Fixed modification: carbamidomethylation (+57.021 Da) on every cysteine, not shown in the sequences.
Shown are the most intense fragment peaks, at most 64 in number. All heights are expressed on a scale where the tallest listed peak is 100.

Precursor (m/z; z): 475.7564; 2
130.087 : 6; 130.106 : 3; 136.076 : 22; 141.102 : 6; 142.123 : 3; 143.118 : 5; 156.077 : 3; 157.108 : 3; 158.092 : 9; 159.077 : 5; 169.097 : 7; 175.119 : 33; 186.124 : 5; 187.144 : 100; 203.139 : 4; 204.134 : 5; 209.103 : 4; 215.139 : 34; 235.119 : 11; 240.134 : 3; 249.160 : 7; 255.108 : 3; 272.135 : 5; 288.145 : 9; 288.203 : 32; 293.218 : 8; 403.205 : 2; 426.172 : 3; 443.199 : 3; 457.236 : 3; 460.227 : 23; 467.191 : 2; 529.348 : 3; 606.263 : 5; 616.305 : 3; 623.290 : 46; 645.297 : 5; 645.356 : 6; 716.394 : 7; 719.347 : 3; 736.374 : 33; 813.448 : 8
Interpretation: TLIYGNNR
Confidence in the match: 99%
Molecular formula: C41H67N13O13
Calculated mass: 949.4981 Da
Precursor error: +0.1 ppm
Share of listed intensity explained: 66%
Neutral mass: 949.498 Da
Order not shown by the fragments: T1-L2
Peak assignments:
130.087 : 6 [n/a]; 130.106 : 3 [n/a]; 136.076 : 22 [Y immonium]; 141.102 : 6 [n/a]; 142.123 : 3 [n/a]; 143.118 : 5 [n/a]; 156.077 : 3 [n/a]; 157.108 : 3 [y1-H2O]; 158.092 : 9 [y1-NH3]; 159.077 : 5 [n/a]; 169.097 : 7 [n/a]; 175.119 : 33 [y1]; 186.124 : 5 [n/a]; 187.144 : 100 [a2]; 203.139 : 4 [n/a]; 204.134 : 5 [n/a]; 209.103 : 4 [n/a]; 215.139 : 34 [b2]; 235.119 : 11 [n/a]; 240.134 : 3 [n/a]; 249.160 : 7 [n/a]; 255.108 : 3 [n/a]; 272.135 : 5 [y2-NH3]; 288.145 : 9 [n/a]; 288.203 : 32 [n/a]; 293.218 : 8 [n/a]; 403.205 : 2 [y3]; 426.172 : 3 [n/a]; 443.199 : 3 [y4-NH3]; 457.236 : 3 [n/a]; 460.227 : 23 [y4]; 467.191 : 2 [n/a]; 529.348 : 3 [n/a]; 606.263 : 5 [y5-NH3]; 616.305 : 3 [n/a]; 623.290 : 46 [y5]; 645.297 : 5 [n/a]; 645.356 : 6 [n/a]; 716.394 : 7 [n/a]; 719.347 : 3 [y6-NH3]; 736.374 : 33 [y6]; 813.448 : 8 [n/a]

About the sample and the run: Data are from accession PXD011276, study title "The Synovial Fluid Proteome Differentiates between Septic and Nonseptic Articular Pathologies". The sample comes from Equus caballus. Sample conditions: material: synovial fluid; health: osteochondrosis; extract: ProteoMiner low-abundance protein enrichment, on-bead tryptic digest. The proteins had been digested by trypsin. The experiment used Q Exactive as its mass spectrometer.